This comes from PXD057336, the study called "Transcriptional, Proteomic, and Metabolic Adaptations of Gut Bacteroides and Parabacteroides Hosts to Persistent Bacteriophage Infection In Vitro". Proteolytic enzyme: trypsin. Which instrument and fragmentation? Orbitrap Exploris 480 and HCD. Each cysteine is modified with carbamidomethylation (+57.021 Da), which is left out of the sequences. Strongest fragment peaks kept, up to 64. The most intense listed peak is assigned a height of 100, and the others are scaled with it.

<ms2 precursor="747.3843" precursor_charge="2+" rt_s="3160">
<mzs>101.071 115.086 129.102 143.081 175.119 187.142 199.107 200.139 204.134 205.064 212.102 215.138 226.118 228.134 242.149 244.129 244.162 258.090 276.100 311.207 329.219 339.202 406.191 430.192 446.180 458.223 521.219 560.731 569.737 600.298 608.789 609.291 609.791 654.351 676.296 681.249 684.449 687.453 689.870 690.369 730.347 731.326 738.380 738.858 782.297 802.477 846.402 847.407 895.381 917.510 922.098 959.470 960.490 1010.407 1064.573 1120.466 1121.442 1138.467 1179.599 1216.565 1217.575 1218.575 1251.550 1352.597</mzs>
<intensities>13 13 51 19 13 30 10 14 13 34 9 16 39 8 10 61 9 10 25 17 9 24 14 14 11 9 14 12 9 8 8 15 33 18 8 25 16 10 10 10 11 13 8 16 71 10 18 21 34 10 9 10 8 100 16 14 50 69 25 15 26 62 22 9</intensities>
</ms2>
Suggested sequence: DAKDFDDALSIRK
Probability correct: 0.90
Modifications: none
Chemical formula: C64H104N18O23
Precursor error: +1.3 ppm
Residues the ladder does not order: A8-K13
Peak assignments:
129.102	y1-H2O
1179.599	y10
654.351	y11 2+
1064.573	y9
430.192	b4
687.453	y6
917.510	y8
690.369	y12 2+ 13C
802.477	y7
689.870	y12 2+
738.380	parent-H2O 2+
Further peaks fit a co-eluting peptide: AATLQDITCDSDGK (2+), giving b2 143.081, y2 204.134, b3 244.129, y4 406.191, y5 521.219, b6 600.298, y6 681.249, y7 782.297, y8 895.381, y9 1010.407, y10 1138.467, y11 1251.550, y12 1352.597